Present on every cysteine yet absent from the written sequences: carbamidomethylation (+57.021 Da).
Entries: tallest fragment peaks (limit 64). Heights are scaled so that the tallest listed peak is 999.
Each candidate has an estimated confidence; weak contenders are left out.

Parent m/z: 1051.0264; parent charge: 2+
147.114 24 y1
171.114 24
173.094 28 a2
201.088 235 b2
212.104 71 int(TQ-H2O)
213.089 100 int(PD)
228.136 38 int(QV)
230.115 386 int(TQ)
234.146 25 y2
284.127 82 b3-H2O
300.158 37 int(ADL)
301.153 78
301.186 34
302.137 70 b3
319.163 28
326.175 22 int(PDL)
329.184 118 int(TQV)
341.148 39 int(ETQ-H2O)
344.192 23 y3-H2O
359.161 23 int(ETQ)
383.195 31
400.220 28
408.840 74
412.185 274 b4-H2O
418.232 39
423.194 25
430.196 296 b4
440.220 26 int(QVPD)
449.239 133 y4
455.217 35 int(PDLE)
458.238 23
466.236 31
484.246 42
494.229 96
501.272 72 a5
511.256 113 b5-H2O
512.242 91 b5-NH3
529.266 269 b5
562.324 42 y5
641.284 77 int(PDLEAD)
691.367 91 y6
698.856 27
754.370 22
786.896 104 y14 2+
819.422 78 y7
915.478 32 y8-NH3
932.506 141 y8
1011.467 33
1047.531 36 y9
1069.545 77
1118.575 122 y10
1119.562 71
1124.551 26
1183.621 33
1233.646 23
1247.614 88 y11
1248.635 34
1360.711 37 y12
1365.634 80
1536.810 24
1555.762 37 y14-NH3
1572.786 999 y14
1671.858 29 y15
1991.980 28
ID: AETQVPDLEADLQELSQSK (confidence 0.99)
Modified residues: none
Elemental formula: C88H145N23O36
Calculated monoisotopic mass: 2100.0223 Da
Error: +7.6 ppm
Intensity explained: 82%
Protein match: X antigen family member 3 (XAGE3, Q8WTP9)
Position in protein: 59-77
Measured neutral mass: 2100.038 Da

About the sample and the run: The biological source of the sample is Homo sapiens. Frag. method: HCD.